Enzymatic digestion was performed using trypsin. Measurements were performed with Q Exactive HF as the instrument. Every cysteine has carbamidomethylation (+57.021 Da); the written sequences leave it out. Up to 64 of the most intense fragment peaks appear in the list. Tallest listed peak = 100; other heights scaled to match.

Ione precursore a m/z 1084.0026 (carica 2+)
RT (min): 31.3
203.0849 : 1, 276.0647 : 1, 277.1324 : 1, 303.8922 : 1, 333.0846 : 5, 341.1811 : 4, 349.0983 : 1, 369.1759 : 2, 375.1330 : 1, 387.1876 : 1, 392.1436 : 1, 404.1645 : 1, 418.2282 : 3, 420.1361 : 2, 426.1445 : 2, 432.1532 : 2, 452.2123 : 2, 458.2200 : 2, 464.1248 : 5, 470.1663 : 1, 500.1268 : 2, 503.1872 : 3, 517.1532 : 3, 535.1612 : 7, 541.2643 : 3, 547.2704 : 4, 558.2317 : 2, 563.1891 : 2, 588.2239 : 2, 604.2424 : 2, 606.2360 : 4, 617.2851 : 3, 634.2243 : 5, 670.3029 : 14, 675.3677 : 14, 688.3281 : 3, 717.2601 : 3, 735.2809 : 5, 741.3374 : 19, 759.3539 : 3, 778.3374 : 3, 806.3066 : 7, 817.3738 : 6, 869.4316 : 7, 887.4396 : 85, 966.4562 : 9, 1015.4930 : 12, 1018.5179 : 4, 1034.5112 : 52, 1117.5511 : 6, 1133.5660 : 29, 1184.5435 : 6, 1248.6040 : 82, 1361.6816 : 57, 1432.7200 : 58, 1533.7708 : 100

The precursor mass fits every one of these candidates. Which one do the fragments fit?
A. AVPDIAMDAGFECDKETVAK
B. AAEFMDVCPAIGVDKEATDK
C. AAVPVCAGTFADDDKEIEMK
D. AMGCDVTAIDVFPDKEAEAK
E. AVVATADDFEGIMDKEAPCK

Answer: D
Matching b and y ions: 0 for A, 0 for B, 0 for C, 16 for D and 0 for E.

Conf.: 99%
Peak labels: 418.23: y4, 547.27: y5 +E, 675.37: y6 +K, 887.44: y8 +PD, 1034.51: y9 +F, 1133.57: y10 +V, 1248.60: y11 +D, 1361.68: y12 +I, 1432.72: y13 +A, 1533.77: y14 +T, 203.08: b2 +AM, 420.14: b4 +GC, 535.16: b5 +D, 634.22: b6 +V, 735.28: b7 +T, 806.31: b8 +A, 869.43: y8-H2O, 517.15: b5-H2O, 717.26: b7-H2O, 606.24: a6, 276.06: internal CD, 333.08: internal GCD, 341.18: internal PDK, 349.10: internal MGC, 375.13: internal CDV, 387.19: internal DVTA, 432.15: internal GCDV, 458.22: internal KEAE, 464.12: internal MGCD, 670.30: internal PDKEAE